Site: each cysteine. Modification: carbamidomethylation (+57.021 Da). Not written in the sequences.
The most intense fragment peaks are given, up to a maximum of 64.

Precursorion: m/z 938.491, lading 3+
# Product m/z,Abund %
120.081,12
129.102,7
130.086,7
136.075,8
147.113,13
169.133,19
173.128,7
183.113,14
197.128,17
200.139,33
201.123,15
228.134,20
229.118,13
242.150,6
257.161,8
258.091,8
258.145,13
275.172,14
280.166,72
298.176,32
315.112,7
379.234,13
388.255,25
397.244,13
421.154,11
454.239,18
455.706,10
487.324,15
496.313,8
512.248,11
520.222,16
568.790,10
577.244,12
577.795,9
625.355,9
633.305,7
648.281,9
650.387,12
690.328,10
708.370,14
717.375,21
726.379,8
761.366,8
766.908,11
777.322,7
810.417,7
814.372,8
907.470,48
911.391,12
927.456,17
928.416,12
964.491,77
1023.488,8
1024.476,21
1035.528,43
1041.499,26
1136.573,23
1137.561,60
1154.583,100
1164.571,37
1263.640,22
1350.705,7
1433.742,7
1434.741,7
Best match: QVFTEEGHLIPVTVVEAGPCYVIQK
Chance of being right: 99%
Modified residues: only the fixed ones | Calculated mass: 2812.4470 Da | Intensity explained: 92% | Bonds covered: 17 of 24 | Cleavage: one end was not made by the enzyme | Order not fixed by the main ion series: Q1-V2, F3-H8, P11-V12
Peak assignments: 120.08 [immonium F], 129.10 [y1-H2O], 130.09 [y1-NH3], 136.08 [immonium Y], 147.11 [y1], 169.13 [internal-PV-CO], 173.13 [internal-VT-CO], 183.11 [internal-VT-H2O], 197.13 [internal-PV], 200.14 [a2], 201.12 [internal-VT], 228.13 [b2], 229.12 [internal-VE], 242.15 [internal-IQ], 257.16 [y2-H2O], 258.09 [internal-PC], 258.15 [y2-NH3], 275.17 [y2], 280.17 [internal-PVT-H2O], 298.18 [internal-PVT], 315.11 [internal-GPC], 388.26 [y3], 397.24 [internal-PVTV], 421.15 [internal-PCY], 454.24 [y7 2+], 455.71 [b8-H2O 2+], 487.32 [y4], 496.31 [internal-PVTVV], 512.25 [b9-H2O 2+], 520.22 [internal-PCYV], 568.79 [b10-H2O 2+], 577.80 [b10 2+], 625.36 [internal-PVTVVE], 633.31 [internal-PCYVI], 650.39 [y5], 717.38 [b13-H2O 2+], 726.38 [b13 2+], 761.37 [internal-PCYVIQ], 766.91 [b14-H2O 2+], 810.42 [y6], 907.47 [y7], 911.39 [b8-NH3], 928.42 [b8], 964.49 [y8], 1023.49 [b9-H2O], 1024.48 [b9-NH3], 1035.53 [y9], 1041.50 [b9], 1136.57 [b10-H2O], 1137.56 [b10-NH3], 1154.58 [b10], 1164.57 [y10], 1263.64 [y11], 1350.71 [b12], 1433.74 [b13-H2O], 1434.74 [b13-H2O isotope]

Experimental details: Proteolysis: trypsin. Instrument: Orbitrap Exploris 480 (fragmentation by HCD).